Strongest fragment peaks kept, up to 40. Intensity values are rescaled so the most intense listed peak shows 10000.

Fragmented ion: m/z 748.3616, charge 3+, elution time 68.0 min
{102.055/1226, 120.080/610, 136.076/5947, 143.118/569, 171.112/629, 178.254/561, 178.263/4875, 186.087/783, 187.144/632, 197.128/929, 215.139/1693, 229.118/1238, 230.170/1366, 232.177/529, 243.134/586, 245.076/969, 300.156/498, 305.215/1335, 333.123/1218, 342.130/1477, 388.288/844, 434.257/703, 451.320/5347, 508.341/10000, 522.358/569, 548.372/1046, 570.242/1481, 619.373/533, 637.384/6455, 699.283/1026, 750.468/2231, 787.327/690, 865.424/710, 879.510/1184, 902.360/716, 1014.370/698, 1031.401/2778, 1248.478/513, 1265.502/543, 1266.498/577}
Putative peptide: NAM[Oxidation]PEDIDEYAVEIEGK[TMTpro], 99%
Mods: oxidation on M3 and a TMTpro tag on K17 | Calculated mass: 2242.0636 Da | Precursor error: -0.3 ppm | Source protein: Titin (Ttn, A2ASS6) | Species: Mus musculus
Interpreted peaks: immonium E at 102.055 | immonium Y at 136.076 | internal AV-CO at 143.118 | internal AV at 171.112 | b2 at 186.087 | internal EI-CO at 215.139 | internal DI at 229.118 | internal EI at 243.134 | internal ED at 245.076 | internal AVE at 300.156 | intact tag at 305.215 | b3 at 333.123 | internal PED at 342.130 | y1 at 451.320 | y2 at 508.341 | internal PEDID at 570.242 | y3-H2O at 619.373 | y3 at 637.384 | internal PEDIDE at 699.283 | y4 at 750.468 | b7 at 787.327 | y5 at 879.510 | b8 at 902.360 | b9-NH3 at 1014.370 | b9 at 1031.401 | b11-NH3 at 1248.478 | b11 at 1265.502 | b11 isotope at 1266.498

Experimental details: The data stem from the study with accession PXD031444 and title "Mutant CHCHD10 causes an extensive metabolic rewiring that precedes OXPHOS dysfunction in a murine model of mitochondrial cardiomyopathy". Derived from Mus musculus. The sample: material: heart. Cleaved with trypsin. Spectra were acquired by HCD fragmentation; the instrument was Orbitrap Fusion Lumos.